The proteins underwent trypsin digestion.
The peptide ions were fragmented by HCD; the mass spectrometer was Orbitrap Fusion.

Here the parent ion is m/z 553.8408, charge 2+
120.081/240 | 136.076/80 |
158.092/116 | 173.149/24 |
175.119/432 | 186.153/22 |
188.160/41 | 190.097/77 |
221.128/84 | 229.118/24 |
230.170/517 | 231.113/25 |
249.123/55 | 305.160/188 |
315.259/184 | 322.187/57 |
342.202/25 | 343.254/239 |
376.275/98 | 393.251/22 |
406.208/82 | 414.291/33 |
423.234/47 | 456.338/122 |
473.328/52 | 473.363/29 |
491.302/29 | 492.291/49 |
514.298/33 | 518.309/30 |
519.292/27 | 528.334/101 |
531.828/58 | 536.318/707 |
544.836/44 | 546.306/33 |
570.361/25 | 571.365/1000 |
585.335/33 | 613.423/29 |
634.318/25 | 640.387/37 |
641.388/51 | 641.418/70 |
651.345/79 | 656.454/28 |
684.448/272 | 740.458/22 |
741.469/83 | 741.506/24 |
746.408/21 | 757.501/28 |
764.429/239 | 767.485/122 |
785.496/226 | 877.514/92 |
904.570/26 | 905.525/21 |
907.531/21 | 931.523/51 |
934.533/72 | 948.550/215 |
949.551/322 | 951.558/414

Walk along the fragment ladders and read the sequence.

The precursor appears at m/z 553.8408 with charge 2+; its neutral mass is 1105.667 Da.

y ions: C-terminus first, starting mass water plus a proton (19.018):
y1 175.119: +156.101 = R
y2 322.187: +147.068 = F
y3 423.234: +101.047 = T
y4 536.318: +113.084 = L/I
y5 651.345: +115.027 = D
y6 764.429: +113.084 = L/I
Mass difference, last y ion to MH+: 342.25 = L/I with the terminal +229.16

For the b series, read from the N-terminus and start from a proton (1.007):
b1 343.254: +342.247 = L/I with the terminal +229.16
b2 456.338: +113.084 = L/I
b3 571.365: +115.027 = D
b4 684.448: +113.083 = L/I
b5 785.496: +101.048 = T
End of the b ladder to MH+ - H2O: 303.17 = a gap that fits F + R (order open)

The sequence assigned to this spectrum is [TMT6plex]-ILDITFR, and its computed mass is 1105.670 Da. Caveat: nothing in these steps tells L from I.

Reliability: confident, 99%
Identified fragments: {"Imm-F": 120.08, "y1-NH3": 158.09, "y1": 175.12, "internal TF-CO": 221.13, "internal LD": 229.12, "intact tag": 230.17, "internal TF-H2O": 231.11, "internal TF": 249.12, "y2-NH3": 305.16, "a1": 315.26, "y2": 322.19, "internal LDI": 342.20, "b1": 343.25, "y3-NH3": 406.21, "y3": 423.23, "b2": 456.34, "y4-H2O": 518.31, "y4-NH3": 519.29, "y4": 536.32, "prec-H2O++": 544.84, "b3": 571.37, "y5-NH3": 634.32, "y5": 651.35, "a4": 656.45, "b4": 684.45, "a5": 757.50, "y6": 764.43, "b5-H2O": 767.49, "b5": 785.50}